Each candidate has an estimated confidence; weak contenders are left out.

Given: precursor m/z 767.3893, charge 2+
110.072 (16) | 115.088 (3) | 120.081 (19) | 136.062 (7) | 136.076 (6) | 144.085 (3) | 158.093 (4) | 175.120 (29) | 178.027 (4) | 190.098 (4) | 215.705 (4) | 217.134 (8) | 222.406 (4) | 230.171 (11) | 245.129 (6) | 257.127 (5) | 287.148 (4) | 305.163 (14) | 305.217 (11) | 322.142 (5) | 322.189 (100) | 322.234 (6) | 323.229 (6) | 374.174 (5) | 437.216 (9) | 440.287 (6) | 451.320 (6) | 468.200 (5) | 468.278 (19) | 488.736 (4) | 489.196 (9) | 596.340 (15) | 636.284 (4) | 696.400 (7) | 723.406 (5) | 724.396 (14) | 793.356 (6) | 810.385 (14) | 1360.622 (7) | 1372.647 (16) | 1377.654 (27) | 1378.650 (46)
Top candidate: (+304.21)-YQQPFEDFR (confident, 99%)
Bond coverage: 6 of 8
Protein match: 1-phosphatidylinositol 4,5-bisphosphate phosphodiesterase gamma-1 (Plcg1, Q62077)
Location: 1253-1261
Neutral mass: 1532.764 Da
Matched peaks:
110.072 (16) = unassigned | 115.088 (3) = unassigned | 120.081 (19) = imm F | 136.062 (7) = unassigned | 136.076 (6) = imm Y | 144.085 (3) = unassigned | 158.093 (4) = y1-NH3 | 175.120 (29) = y1 | 178.027 (4) = unassigned | 190.098 (4) = unassigned | 215.705 (4) = unassigned | 217.134 (8) = int PF-CO | 222.406 (4) = unassigned | 230.171 (11) = unassigned | 245.129 (6) = int PF | 257.127 (5) = int QQ | 287.148 (4) = unassigned | 305.163 (14) = y2-NH3 | 305.217 (11) = whole tag | 322.142 (5) = unassigned | 322.189 (100) = y2 | 322.234 (6) = unassigned | 323.229 (6) = unassigned | 374.174 (5) = int PFE | 437.216 (9) = y3 | 440.287 (6) = a1 | 451.320 (6) = unassigned | 468.200 (5) = unassigned | 468.278 (19) = b1 | 488.736 (4) = unassigned | 489.196 (9) = unassigned | 596.340 (15) = b2 | 636.284 (4) = unassigned | 696.400 (7) = a3 | 723.406 (5) = unassigned | 724.396 (14) = b3 | 793.356 (6) = y6-NH3 | 810.385 (14) = y6 | 1360.622 (7) = unassigned | 1372.647 (16) = unassigned | 1377.654 (27) = unassigned | 1378.650 (46) = unassigned

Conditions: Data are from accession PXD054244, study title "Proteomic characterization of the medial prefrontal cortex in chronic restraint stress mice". Organism: Mus musculus. The protease used was trypsin. Instrument | Orbitrap Fusion Lumos.